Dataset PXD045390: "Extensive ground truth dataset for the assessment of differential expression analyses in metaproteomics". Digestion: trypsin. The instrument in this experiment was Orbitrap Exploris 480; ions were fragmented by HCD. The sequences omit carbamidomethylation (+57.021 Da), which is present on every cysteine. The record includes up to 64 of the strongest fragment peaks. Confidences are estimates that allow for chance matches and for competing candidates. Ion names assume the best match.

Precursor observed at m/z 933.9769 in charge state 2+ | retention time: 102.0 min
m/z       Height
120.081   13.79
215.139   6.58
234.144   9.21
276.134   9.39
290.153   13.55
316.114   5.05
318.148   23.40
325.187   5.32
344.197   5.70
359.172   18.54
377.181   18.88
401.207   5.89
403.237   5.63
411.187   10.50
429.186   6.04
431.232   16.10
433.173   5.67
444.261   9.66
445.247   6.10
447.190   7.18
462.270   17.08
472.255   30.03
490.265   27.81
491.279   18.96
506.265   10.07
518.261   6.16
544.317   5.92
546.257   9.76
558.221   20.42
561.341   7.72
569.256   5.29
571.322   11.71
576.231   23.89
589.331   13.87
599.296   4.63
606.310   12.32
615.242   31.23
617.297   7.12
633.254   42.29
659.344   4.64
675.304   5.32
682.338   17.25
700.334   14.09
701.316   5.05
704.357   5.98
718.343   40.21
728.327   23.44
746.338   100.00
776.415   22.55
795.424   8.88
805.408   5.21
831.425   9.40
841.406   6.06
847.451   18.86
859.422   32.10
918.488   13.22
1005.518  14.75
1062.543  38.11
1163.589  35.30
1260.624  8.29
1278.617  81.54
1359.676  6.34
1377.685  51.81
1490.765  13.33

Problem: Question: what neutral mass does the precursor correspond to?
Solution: 1865.939 Da; that is (m/z − 1.00728) times 2.

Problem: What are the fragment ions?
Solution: y2 at 234.14, y5 at 491.28, y6 at 606.31, y8 at 776.42, y9 at 847.45, y10 at 918.49, y11 at 1005.52, y12 at 1062.54, y13 at 1163.59, y14 at 1278.62, y15 at 1377.69, y16 at 1490.77, b3 at 276.13, b4 at 377.18, b5 at 490.27, b6 at 589.33, b7 at 704.36, b8 at 805.41, y15-H2O at 1359.68, b4-H2O at 359.17, b5-H2O at 472.26, b6-H2O at 571.32, a5 at 462.27, a6 at 561.34, internal-TL at 215.14, imm F at 120.08

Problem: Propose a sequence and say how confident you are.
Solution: {"AGFTLVDTGSAAGLDGSISK": "secure, 99%"}

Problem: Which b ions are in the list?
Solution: b3, b4, b5, b6, b7 and b8.

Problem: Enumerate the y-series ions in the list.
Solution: y2, y5, y6, y8, y9, y10, y11, y12, y13, y14, y15 and y16.